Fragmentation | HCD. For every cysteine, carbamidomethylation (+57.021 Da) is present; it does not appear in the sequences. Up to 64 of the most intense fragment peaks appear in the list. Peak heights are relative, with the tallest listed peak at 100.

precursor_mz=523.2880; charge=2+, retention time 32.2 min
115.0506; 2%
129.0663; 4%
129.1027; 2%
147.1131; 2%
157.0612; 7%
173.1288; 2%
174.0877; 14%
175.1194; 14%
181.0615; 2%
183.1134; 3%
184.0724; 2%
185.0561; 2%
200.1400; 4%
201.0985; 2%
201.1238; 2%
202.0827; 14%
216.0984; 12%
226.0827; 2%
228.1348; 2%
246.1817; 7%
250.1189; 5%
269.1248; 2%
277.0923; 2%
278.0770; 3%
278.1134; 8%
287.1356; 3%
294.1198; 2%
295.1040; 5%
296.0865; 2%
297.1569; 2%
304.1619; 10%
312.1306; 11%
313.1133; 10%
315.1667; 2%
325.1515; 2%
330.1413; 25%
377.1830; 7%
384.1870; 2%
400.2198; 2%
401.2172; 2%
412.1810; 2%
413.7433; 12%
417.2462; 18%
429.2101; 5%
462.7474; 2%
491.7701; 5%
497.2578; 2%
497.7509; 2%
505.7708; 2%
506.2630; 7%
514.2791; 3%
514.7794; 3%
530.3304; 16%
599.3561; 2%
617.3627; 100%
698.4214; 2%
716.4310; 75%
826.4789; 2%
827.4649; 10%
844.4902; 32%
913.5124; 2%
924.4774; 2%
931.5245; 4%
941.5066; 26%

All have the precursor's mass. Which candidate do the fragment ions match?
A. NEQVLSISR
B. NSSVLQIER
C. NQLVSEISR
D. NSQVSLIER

Answer: D
b and y ions matched to peaks: 2 for A, 6 for B, 2 for C and 11 for D.

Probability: 0.99
Identified fragments: 175.1194 y1; 304.1619 y2; 417.2462 y3; 530.3304 y4; 617.3627 y5; 716.4310 y6; 844.4902 y7; 931.5245 y8; 202.0827 b2; 330.1413 b3; 429.2101 b4; 287.1356 y2-NH3; 400.2198 y3-NH3; 599.3561 y5-H2O; 698.4214 y6-H2O; 826.4789 y7-H2O; 827.4649 y7-NH3; 413.7433 y7-H2O^2; 913.5124 y8-H2O; 184.0724 b2-H2O; 185.0561 b2-NH3; 312.1306 b3-H2O; 313.1133 b3-NH3; 412.1810 b4-NH3; 174.0877 a2; 401.2172 a4; 514.2791 p-H2O^2; 173.1288 internal SL-CO; 183.1134 internal SL-H2O; 200.1400 internal QV-CO; 201.1238 internal SL; 216.0984 internal SQ; 228.1348 internal QV; 297.1569 internal SQV-H2O; 315.1667 internal SQV; 514.7794 p-H2O^2 iso1